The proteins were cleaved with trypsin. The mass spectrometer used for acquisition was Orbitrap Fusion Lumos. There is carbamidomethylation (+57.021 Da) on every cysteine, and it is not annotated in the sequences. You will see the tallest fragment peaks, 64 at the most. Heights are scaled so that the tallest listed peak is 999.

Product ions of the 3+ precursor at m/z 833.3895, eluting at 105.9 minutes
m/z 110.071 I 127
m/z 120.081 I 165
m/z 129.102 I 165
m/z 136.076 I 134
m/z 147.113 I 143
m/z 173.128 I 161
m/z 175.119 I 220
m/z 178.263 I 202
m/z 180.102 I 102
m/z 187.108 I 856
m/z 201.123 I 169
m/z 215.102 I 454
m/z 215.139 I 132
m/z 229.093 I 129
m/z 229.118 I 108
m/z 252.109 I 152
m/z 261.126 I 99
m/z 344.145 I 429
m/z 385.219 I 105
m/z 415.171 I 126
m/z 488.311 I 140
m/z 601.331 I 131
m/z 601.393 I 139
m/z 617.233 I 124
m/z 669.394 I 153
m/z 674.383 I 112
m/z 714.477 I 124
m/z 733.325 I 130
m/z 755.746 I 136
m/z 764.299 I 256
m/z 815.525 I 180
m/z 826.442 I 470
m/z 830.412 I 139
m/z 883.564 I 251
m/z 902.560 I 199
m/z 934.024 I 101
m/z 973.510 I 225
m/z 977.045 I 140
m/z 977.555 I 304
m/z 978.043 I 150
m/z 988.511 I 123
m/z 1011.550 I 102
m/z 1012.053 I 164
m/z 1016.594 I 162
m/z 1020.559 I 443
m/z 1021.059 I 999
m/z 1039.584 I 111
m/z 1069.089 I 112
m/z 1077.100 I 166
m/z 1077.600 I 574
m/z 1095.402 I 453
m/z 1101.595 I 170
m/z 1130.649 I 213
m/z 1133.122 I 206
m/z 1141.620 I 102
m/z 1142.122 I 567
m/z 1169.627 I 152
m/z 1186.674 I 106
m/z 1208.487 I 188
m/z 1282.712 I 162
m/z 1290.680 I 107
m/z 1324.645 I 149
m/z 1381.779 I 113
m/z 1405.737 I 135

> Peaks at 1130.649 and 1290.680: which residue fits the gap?
The spacing of 160.031 matches cysteine (C) with carbamidomethylation, whose residue mass is 160.031.

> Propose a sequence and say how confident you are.
NHYSDFTDDLCNNSTLLDIIK
Certainty: 0.99
Other candidates: none

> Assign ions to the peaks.
110.071 (imm(H)); 120.081 (imm(F)); 129.102 (y(1)-H2O+); 136.076 (imm(Y)); 147.113 (y(1)+); 252.109 (b(2)+); 344.145 (internal DDL); 415.171 (b(3)+); 488.311 (y(4)+); 601.393 (y(5)+); 617.233 (b(5)+); 714.477 (y(6)+); 764.299 (b(6)+); 815.525 (y(7)+); 902.560 (y(8)+); 1016.594 (y(9)+); 1095.402 (b(9)+); 1130.649 (y(10)+); 1208.487 (b(10)+); 1290.680 (y(11)+)

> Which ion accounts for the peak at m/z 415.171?
m/z 415.171 is labelled b(3)+, which refers to the first 3 residues (NHY), charge 1+.

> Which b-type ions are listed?
b2, b3, b5, b6, b9 and b10.

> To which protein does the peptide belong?
GTPase-activating protein BEM2/IPL2 (BEM2, P39960), residues 1249 to 1269.

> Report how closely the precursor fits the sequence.
The deviation from the calculated m/z of 833.3883 is +1.4 ppm.